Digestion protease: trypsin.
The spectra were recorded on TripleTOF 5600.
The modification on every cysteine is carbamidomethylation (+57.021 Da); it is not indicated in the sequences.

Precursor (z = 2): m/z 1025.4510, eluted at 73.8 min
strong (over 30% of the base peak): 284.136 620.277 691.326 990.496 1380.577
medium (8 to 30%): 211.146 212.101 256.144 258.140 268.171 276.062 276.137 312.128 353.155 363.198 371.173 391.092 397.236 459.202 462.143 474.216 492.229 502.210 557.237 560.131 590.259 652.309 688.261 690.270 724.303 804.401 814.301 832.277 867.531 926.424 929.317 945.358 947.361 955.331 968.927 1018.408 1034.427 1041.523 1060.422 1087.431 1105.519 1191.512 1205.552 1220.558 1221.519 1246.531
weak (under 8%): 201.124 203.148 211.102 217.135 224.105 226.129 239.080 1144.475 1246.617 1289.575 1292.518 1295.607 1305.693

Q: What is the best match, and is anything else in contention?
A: LPWSWCDDWLAQESEK
P(correct): 0.99

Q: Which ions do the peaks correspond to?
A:
m/z 492.229: y4
m/z 620.277: y5
m/z 691.326: y6
m/z 804.401: y7
m/z 990.496: y8
m/z 1105.519: y9
m/z 1220.558: y10
m/z 1380.577: y11
m/z 968.927: y15 2+
m/z 211.146: b2
m/z 1060.422: b8
m/z 258.140: y2-H2O
m/z 474.216: y4-H2O
m/z 371.173: internal-PWS
m/z 391.092: internal-CDD
m/z 462.143: internal-WCD

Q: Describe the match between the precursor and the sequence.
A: The mass error is -3.1 ppm, as the calculated m/z is 1025.4542.